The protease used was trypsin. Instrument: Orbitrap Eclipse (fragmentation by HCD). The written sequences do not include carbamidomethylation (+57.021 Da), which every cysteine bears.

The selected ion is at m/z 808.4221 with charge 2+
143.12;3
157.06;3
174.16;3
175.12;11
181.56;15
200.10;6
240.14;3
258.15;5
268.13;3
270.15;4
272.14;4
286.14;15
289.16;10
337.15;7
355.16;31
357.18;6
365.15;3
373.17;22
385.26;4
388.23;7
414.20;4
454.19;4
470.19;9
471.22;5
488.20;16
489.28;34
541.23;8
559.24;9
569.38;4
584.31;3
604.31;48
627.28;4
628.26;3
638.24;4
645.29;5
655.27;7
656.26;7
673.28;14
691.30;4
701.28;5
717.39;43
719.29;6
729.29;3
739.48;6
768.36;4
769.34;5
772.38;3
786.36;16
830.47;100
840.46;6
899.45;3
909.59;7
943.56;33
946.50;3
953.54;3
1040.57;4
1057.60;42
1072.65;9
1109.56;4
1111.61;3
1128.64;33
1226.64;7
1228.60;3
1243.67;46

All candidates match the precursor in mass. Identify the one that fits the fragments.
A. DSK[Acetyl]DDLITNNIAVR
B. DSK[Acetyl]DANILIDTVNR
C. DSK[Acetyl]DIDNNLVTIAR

Answer: B
Matched b and y ions stand at 5 for A, 18 for B and 5 for C.

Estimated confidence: very high, 98%
Explained peaks: 143.12 is immonium K(ac) | 175.12 is y1 | 240.14 is int(SK[Acetyl]-H2O) | 258.15 is int(SK[Acetyl]) | 272.14 is y2-NH3 | 286.14 is int(K[Acetyl]D) | 289.16 is y2 | 355.16 is b3-H2O | 357.18 is int(K[Acetyl]DA) | 373.17 is b3 | 388.23 is y3 | 414.20 is int(DANI) | 470.19 is b4-H2O | 471.22 is int(K[Acetyl]DAN) | 488.20 is b4 | 489.28 is y4 | 541.23 is b5-H2O | 559.24 is b5 | 604.31 is y5 | 655.27 is b6-H2O | 656.26 is b6-NH3 | 673.28 is b6 | 717.39 is y6 | 768.36 is b7-H2O | 769.34 is b7-NH3 | 786.36 is b7 | 830.47 is y7 | 899.45 is b8 | 943.56 is y8 | 1040.57 is y9-NH3 | 1057.60 is y9 | 1109.56 is b10-H2O | 1111.61 is y10-NH3 | 1128.64 is y10 | 1226.64 is y11-NH3 | 1228.60 is b11 | 1243.67 is y11